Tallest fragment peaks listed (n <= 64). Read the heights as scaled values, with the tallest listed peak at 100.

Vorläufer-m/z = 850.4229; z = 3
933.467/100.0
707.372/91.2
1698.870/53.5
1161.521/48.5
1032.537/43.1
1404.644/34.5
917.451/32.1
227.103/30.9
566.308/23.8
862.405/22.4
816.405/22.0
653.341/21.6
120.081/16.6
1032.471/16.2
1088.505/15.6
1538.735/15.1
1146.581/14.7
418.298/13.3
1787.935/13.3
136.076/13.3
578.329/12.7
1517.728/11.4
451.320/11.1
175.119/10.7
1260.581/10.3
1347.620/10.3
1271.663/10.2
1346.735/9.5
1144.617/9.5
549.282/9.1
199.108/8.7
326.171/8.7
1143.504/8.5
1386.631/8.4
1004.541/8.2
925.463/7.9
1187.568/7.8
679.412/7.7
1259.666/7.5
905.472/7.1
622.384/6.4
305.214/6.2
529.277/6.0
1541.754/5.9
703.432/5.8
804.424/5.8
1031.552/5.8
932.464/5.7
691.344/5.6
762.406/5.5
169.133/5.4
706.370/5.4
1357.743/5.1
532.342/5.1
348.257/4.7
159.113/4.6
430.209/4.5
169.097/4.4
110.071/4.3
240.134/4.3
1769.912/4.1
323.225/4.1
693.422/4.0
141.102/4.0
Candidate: [+304.2071]-LC[+57.0215]EPEVLGSVEDTYSPFFR
ID confidence: 0.99
Other candidates: n/a
Calculated mass: 2548.2480 Da
Bonds covered: 16 of 18
Protein match: Zinc finger CCCH domain-containing protein 14 (Zc3h14, Q7TMD5)
Location: 260-278
Fragment ions:
120.081  Imm-F
136.076  Imm-Y
175.119  y1
199.108  int. EP-CO
227.103  int. EP
305.214  whole tag
326.171  int. PEV
418.298  b1
549.282  y4-NH3
566.308  y4
578.329  b2
653.341  y5
707.372  b3
804.424  b4
816.405  y6
905.472  a5
917.451  y7
933.467  b5
1004.541  a6
1032.471  y8
1032.537  b6
1143.504  y9-H2O
1161.521  y9
1260.581  y10
1271.663  b9-H2O
1347.620  y11
1386.631  y12-H2O
1404.644  y12
1517.728  y13

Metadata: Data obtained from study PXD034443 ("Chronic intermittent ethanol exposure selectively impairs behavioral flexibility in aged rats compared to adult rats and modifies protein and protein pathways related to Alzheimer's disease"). Sample origin: Rattus norvegicus. The digestion used trypsin. Mass spectrometer: Q Exactive HF.